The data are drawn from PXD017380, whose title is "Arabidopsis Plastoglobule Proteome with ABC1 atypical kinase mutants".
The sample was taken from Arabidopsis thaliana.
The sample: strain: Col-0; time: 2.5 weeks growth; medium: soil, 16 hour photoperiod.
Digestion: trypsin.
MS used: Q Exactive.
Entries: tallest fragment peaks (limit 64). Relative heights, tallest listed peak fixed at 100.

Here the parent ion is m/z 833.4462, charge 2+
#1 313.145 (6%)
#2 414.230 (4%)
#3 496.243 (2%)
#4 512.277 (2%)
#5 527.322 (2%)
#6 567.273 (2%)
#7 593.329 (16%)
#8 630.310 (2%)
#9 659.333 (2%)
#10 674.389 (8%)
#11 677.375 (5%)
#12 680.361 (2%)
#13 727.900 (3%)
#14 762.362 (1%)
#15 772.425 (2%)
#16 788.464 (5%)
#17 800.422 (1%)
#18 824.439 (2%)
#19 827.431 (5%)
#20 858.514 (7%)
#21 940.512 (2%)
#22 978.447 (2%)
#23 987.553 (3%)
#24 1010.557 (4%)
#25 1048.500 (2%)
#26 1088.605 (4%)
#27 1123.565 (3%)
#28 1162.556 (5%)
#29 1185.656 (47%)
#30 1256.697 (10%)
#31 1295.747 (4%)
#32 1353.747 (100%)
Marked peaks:
mz,ion
414.230,y4
527.322,y5 +L
674.389,y6 +F
858.514,y8 +AL
987.553,y9 +E
1088.605,y10 +T
1185.656,y11 +P
593.329,y11++
1256.697,y12 +A
1353.747,y13 +P
677.375,y13++
727.900,y14++ +T
313.145,b3 +NPT
824.439,prec-H2O++
496.243,int PAPTE
512.277,int PTEAL
Ranking:
* NPTPAPTEALFLLN(-17.03)GK [medium, 70%]
* another sequence or form [very low, 30%]